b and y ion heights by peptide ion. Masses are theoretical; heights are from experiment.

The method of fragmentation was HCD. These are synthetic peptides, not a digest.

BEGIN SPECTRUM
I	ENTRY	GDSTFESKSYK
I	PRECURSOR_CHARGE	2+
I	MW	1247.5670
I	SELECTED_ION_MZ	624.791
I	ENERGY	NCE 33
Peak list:
1) '147.113','0.339' = y1
2) '173.056','0.384' = b2
3) '260.088','0.205' = b3
4) '310.176','0.198' = y2
5) '361.135','0.052' = b4
6) '371.193','0.011' = y6++
7) '397.208','0.464' = y3
8) '444.727','0.271' = y7++
9) '495.251','0.219' = y8++
10) '508.204','0.020' = b5
11) '525.303','0.169' = y4
12) '538.767','0.305' = y9++
13) '596.280','0.081' = y10++
14) '612.335','0.703' = y5
15) '637.246','0.020' = b6
16) '741.378','0.885' = y6
17) '888.446','1.000' = y7
18) '939.405','0.059' = b9
19) '989.494','0.241' = y8
20) '1076.526','0.149' = y9
21) '1102.469','0.012' = b10
END SPECTRUM

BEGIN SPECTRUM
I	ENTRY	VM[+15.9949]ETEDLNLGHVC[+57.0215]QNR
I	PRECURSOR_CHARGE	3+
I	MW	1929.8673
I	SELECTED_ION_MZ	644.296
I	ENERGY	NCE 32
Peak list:
1) '175.119','0.078' = y1
2) '247.111','0.439' = b2
3) '376.154','0.083' = b3
4) '407.193','0.240' = y6++
5) '417.220','0.052' = y3
6) '435.704','0.072' = y7++
7) '492.246','0.162' = y8++
8) '549.267','0.184' = y9++
9) '577.251','0.636' = y4
10) '605.809','0.377' = y10++
11) '663.323','0.370' = y11++
12) '676.320','0.638' = y5
13) '727.844','0.424' = y12++
14) '778.368','0.744' = y13++
15) '813.378','0.399' = y6
16) '842.889','0.930' = y14++
17) '870.400','1.000' = y7
18) '916.407','0.222' = y15++
19) '983.484','0.401' = y8
20) '1097.527','0.390' = y9
21) '1325.638','0.068' = y11
END SPECTRUM

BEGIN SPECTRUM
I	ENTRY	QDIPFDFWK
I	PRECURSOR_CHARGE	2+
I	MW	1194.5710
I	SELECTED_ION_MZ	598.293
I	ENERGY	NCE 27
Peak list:
1) '147.113','0.062' = y1
2) '244.093','0.346' = b2
3) '333.192','0.070' = y2
4) '357.177','0.223' = b3
5) '420.208','0.831' = y6++
6) '454.230','0.002' = b4
7) '476.750','0.026' = y7++
8) '480.261','0.098' = y3
9) '595.287','0.081' = y4
10) '716.325','0.003' = b6
11) '742.356','0.113' = y5
12) '839.409','1.000' = y6
13) '863.393','0.004' = b7
14) '952.493','0.127' = y7
15) '1049.473','0.006' = b8
16) '1067.520','0.043' = y8
END SPECTRUM

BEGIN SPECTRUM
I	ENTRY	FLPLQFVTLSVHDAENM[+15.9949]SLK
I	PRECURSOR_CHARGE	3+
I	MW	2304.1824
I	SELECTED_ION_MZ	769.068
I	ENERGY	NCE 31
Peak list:
1) '147.113','0.122' = y1
2) '260.197','0.095' = y2
3) '261.160','0.492' = b2
4) '347.229','0.092' = y3
5) '358.213','0.081' = b3
6) '494.264','0.057' = y4
7) '530.740','0.381' = y9++
8) '580.274','0.053' = y10++
9) '599.355','0.021' = b5
10) '608.307','0.158' = y5
11) '623.790','0.203' = y11++
12) '680.332','0.178' = y12++
13) '730.856','0.570' = y13++
14) '737.350','0.100' = y6
15) '780.390','0.558' = y14++
16) '808.387','0.286' = y7
17) '853.925','0.973' = y15++
18) '917.954','1.000' = y16++
19) '923.414','0.440' = y8
20) '974.496','0.393' = y17++
21) '1023.022','0.839' = y18++
22) '1023.504','0.865' = b18++
23) '1060.473','0.639' = y9
24) '1159.541','0.169' = y10
25) '1246.573','0.368' = y11
26) '1359.657','0.109' = y12
27) '1460.705','0.191' = y13
28) '1559.773','0.088' = y14
29) '1706.842','0.023' = y15
END SPECTRUM

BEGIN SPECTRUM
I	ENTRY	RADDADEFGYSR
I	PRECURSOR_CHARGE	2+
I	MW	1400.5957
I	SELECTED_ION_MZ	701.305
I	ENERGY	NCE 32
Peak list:
1) '175.119','0.361' = y1
2) '228.146','0.070' = b2
3) '262.151','0.030' = y2
4) '343.172','0.560' = b3
5) '387.157','0.033' = b7++
6) '425.214','0.049' = y3
7) '458.199','0.949' = b4
8) '482.236','0.044' = y4
9) '529.237','0.035' = b5
10) '629.304','0.371' = y5
11) '644.263','0.767' = b6
12) '758.347','0.893' = y6
13) '773.306','0.352' = b7
14) '873.374','0.095' = y7
15) '920.374','0.124' = b8
16) '944.411','1.000' = y8
17) '977.396','0.414' = b9
18) '1059.438','0.506' = y9
19) '1140.459','0.204' = b10
20) '1174.465','0.205' = y10
21) '1227.491','0.110' = b11
22) '1245.502','0.328' = y11
END SPECTRUM

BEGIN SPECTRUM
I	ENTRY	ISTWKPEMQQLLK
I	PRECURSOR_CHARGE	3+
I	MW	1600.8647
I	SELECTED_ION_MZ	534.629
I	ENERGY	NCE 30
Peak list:
1) '147.113','0.126' = y1
2) '201.123','0.167' = b2
3) '260.197','0.063' = y2
4) '373.281','0.026' = y3
5) '493.771','0.039' = y8++
6) '501.340','0.034' = y4
7) '557.818','0.189' = y9++
8) '615.303','0.009' = b10++
9) '629.398','0.036' = y5
10) '650.858','0.065' = y10++
11) '701.382','0.223' = y11++
12) '744.898','0.710' = y12++
13) '760.439','0.042' = y6
14) '889.481','0.027' = y7
15) '986.534','1.000' = y8
16) '1114.629','0.059' = y9
17) '1229.598','0.011' = b10
END SPECTRUM

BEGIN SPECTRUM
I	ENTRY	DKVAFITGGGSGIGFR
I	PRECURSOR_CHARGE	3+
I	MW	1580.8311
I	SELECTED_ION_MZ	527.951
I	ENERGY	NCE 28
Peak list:
1) '175.119','0.053' = y1
2) '244.129','0.072' = b2
3) '246.650','0.031' = y4++
4) '318.677','0.065' = y6++
5) '322.187','0.052' = y2
6) '337.697','0.013' = b6++
7) '343.198','0.069' = b3
8) '347.188','0.036' = y7++
9) '375.698','0.027' = y8++
10) '379.209','0.809' = y3
11) '388.221','0.131' = b7++
12) '404.209','0.063' = y9++
13) '414.235','0.097' = b4
14) '416.732','0.010' = b8++
15) '445.243','0.049' = b9++
16) '454.733','0.222' = y10++
17) '492.293','0.197' = y4
18) '511.275','0.022' = y11++
19) '549.314','0.566' = y5
20) '561.303','0.603' = b5
21) '636.346','0.262' = y6
22) '674.387','0.570' = b6
23) '693.368','0.353' = y7
24) '750.389','0.523' = y8
25) '775.435','0.135' = b7
26) '807.411','1.000' = y9
27) '832.456','0.045' = b8
28) '889.478','0.035' = b9
29) '908.458','0.395' = y10
30) '946.499','0.068' = b10
31) '1021.543','0.010' = y11
32) '1033.531','0.011' = b11
33) '1090.553','0.069' = b12
END SPECTRUM

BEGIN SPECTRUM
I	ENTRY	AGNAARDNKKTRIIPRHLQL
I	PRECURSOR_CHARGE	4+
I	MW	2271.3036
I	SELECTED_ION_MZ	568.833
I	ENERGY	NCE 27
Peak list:
1) '129.066','0.123' = b2
2) '132.102','0.167' = y1
3) '243.109','0.072' = b3
4) '260.160','0.051' = y2
5) '314.146','0.042' = b4
6) '501.660','0.058' = y12+++
7) '503.958','0.057' = b14+++
8) '513.776','0.031' = b10++
9) '536.309','1.000' = b15+++
10) '539.674','0.531' = y13+++
11) '588.343','0.078' = b16+++
12) '623.891','0.087' = y10++
13) '634.029','0.098' = b17+++
14) '653.729','0.379' = y16+++
15) '656.311','0.289' = b7
16) '671.724','0.343' = b18+++
17) '677.408','0.330' = y17+++
18) '687.938','0.178' = y11++
19) '714.410','0.533' = b19+++
20) '715.422','0.732' = y18+++
21) '734.429','0.769' = y19+++
22) '763.457','0.061' = y6
23) '770.354','0.040' = b8
24) '950.540','0.133' = b17++
END SPECTRUM

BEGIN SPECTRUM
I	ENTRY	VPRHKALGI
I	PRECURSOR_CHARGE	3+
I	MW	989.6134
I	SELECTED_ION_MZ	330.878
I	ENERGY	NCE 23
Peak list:
1) '132.102','0.062' = y1
2) '189.123','0.039' = y2
3) '197.128','0.004' = b2
4) '245.648','0.006' = b4++
5) '302.207','0.012' = y3
6) '309.695','0.010' = b5++
7) '345.214','0.023' = b6++
8) '353.230','0.011' = b3
9) '373.245','0.007' = y4
10) '397.753','0.019' = y7++
11) '401.756','0.051' = b7++
12) '430.267','0.241' = b8++
13) '446.280','1.000' = y8++
14) '490.288','0.014' = b4
15) '501.340','0.008' = y5
16) '618.383','0.006' = b5
17) '638.398','0.011' = y6
18) '689.421','0.006' = b6
END SPECTRUM

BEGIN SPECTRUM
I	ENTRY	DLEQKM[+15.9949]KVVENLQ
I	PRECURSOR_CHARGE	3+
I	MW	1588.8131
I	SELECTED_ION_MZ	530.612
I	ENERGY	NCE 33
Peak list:
1) '147.076','1.000' = y1
2) '229.118','0.312' = b2
3) '260.160','0.094' = y2
4) '358.161','0.100' = b3
5) '374.203','0.004' = y3
6) '381.179','0.005' = b6++
7) '445.226','0.012' = b7++
8) '494.760','0.068' = b8++
9) '544.294','0.044' = b9++
10) '608.816','0.090' = b10++
11) '614.314','0.030' = b5
12) '665.837','0.179' = b11++
13) '722.379','0.057' = b12++
14) '761.350','0.017' = b6
15) '889.445','0.013' = b7
16) '988.513','0.030' = b8
17) '1087.582','0.015' = b9
18) '1216.624','0.007' = b10
END SPECTRUM

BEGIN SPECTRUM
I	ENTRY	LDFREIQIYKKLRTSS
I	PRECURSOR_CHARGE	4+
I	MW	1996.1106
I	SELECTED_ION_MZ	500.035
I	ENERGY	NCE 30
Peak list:
1) '106.050','0.008' = y1
2) '193.082','0.001' = y2
3) '229.118','0.047' = b2
4) '266.648','0.003' = b4++
5) '328.194','0.002' = y8+++
6) '331.169','0.008' = b5++
7) '346.208','0.019' = y6++
8) '387.711','0.004' = b6++
9) '408.575','0.001' = y10+++
10) '410.256','0.023' = y7++
11) '436.243','0.002' = b10+++
12) '446.270','0.004' = y11+++
13) '450.231','0.012' = y4
14) '451.740','0.010' = b7++
15) '491.788','0.042' = y8++
16) '532.288','0.002' = b4
17) '541.318','0.022' = y13+++
18) '548.330','0.059' = y9++
19) '563.315','0.055' = y5
20) '590.340','0.561' = y14+++
21) '612.359','0.055' = y10++
22) '628.683','1.000' = y15+++
23) '631.363','0.004' = b15+++
24) '661.330','0.037' = b5
25) '668.901','0.007' = y11++
26) '691.410','0.075' = y6
27) '717.909','0.003' = b11++
28) '733.422','0.006' = y12++
29) '774.414','0.011' = b6
30) '819.505','0.034' = y7
31) '902.473','0.025' = b7
32) '982.568','0.019' = y8
END SPECTRUM

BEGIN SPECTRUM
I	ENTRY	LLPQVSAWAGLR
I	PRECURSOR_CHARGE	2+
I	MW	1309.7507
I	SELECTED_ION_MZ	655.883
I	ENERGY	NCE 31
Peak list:
1) '175.119','0.040' = y1
2) '227.175','0.061' = b2
3) '288.203','0.005' = y2
4) '324.228','0.007' = b3
5) '345.224','0.040' = y3
6) '416.262','0.058' = y4
7) '452.287','0.005' = b4
8) '494.272','0.021' = y9++
9) '542.799','1.000' = y10++
10) '551.355','0.006' = b5
11) '599.341','0.021' = y11++
12) '602.341','0.116' = y5
13) '673.378','0.092' = y6
14) '760.410','0.477' = y7
15) '859.478','0.539' = y8
16) '987.537','0.132' = y9
17) '1084.590','0.317' = y10
END SPECTRUM

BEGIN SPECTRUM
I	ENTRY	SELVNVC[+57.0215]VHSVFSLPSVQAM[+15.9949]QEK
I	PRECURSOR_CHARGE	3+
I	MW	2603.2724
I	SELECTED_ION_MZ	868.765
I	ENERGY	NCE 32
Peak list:
1) '147.113','0.121' = y1
2) '217.082','0.732' = b2
3) '330.166','0.583' = b3
4) '404.214','0.042' = y3
5) '429.234','0.107' = b4
6) '517.253','0.486' = y9++
7) '543.277','0.042' = b5
8) '551.249','0.096' = y4
9) '563.271','0.071' = b10++
10) '622.286','0.185' = y5
11) '642.346','0.057' = b6
12) '686.340','0.082' = b12++
13) '740.379','0.104' = y13++
14) '750.345','0.235' = y6
15) '802.376','0.043' = b7
16) '849.413','0.146' = y7
17) '852.425','0.083' = y15++
18) '927.975','0.045' = b17++
19) '936.445','0.175' = y8
20) '992.004','0.047' = b18++
21) '1031.508','0.055' = y18++
22) '1033.498','1.000' = y9
23) '1038.504','0.055' = b9
24) '1088.530','0.066' = y19++
25) '1125.536','0.115' = b10
26) '1138.064','0.082' = y20++
27) '1146.582','0.093' = y10
28) '1224.604','0.137' = b11
29) '1229.591','0.405' = b22++
30) '1233.614','0.084' = y11
31) '1371.673','0.066' = b12
32) '1380.683','0.073' = y12
33) '1458.705','0.046' = b13
34) '1566.783','0.063' = y14
END SPECTRUM